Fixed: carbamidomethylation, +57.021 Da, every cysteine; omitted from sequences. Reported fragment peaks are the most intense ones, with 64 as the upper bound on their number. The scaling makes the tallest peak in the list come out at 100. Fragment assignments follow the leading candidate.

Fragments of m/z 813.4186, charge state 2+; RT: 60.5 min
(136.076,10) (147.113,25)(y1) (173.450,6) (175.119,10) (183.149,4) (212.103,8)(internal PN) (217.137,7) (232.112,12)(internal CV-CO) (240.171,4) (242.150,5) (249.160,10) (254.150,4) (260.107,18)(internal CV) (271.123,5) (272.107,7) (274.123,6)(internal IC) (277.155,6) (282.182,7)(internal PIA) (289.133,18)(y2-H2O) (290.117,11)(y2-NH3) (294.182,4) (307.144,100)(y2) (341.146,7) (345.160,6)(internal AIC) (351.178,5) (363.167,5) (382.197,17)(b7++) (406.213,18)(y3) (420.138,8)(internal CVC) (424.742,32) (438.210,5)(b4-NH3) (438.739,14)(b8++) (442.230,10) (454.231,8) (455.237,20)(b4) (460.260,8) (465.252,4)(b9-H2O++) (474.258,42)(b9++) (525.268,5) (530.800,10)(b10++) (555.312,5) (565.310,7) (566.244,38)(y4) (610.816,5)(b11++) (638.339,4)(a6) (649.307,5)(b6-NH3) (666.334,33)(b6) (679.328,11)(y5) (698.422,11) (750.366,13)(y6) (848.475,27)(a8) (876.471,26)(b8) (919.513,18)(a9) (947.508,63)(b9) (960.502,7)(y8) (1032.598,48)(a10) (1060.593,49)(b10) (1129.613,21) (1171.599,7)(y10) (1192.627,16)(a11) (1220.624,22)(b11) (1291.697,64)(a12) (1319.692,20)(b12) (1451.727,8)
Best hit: SPNRPNPIAICVCK (prob. 99%)
Modifications: only the fixed ones
Precursor error: +3.0 ppm
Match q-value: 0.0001
Protein match: Methyltransferase, YaeB family (virR, D5RDS0)
Organism: Fusobacterium nucleatum
Order not shown by the fragments: S1-R4, P5-N6

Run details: Organism of origin: Fusobacterium nucleatum subsp. nucleatum ATCC 23726. Sample conditions: strain: ATCC 23726; material: cells; genome: NZ_CP028109.1. Peptides were produced with trypsin as the protease. Mass spectrometer Orbitrap Fusion, fragmentation HCD.